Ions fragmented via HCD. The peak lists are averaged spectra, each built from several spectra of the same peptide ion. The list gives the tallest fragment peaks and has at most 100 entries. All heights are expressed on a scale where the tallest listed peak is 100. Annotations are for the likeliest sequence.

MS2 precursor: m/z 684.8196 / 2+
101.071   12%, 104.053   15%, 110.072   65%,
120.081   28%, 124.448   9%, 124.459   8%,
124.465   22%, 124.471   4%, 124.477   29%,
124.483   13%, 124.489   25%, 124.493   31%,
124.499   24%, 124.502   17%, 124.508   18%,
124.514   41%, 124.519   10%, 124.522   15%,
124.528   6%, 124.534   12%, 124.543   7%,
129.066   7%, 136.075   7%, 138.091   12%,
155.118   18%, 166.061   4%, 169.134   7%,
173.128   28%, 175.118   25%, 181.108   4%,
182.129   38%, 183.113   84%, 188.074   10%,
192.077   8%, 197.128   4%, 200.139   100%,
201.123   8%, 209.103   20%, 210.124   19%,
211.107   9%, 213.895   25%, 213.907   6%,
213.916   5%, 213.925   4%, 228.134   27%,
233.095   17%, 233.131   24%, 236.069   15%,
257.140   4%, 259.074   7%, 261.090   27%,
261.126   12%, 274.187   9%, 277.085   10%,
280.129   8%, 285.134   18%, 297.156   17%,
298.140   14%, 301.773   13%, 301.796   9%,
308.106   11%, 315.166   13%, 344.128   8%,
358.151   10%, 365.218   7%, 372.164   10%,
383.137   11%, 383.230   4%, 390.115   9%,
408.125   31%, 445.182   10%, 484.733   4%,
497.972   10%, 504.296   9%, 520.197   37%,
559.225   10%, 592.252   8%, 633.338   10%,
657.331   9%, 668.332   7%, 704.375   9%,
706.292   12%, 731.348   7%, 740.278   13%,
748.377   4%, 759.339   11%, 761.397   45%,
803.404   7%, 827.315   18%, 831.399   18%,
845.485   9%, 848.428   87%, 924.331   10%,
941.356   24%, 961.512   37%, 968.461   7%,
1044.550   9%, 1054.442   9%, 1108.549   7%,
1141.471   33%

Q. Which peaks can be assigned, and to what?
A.
175.118	y1
274.187	y2
504.296	y4
633.338	y5
704.375	y6
761.397	y7
848.428	y8
961.512	y9
1108.549	y10
261.090	b2
408.125	b3
831.399	y8-NH3
1044.550	y10-CH4SO
344.128	b3-CH4SO
390.115	b3-H2O
233.095	a2
104.053	imm. M

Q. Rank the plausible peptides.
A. {"MEM(ox)LSGAEMVVR": "very likely, 90%", "M(ox)EMLSGAEMVVR": "long shot, 5%"}
The fragments leave the site open.

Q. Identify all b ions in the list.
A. b2 and b3.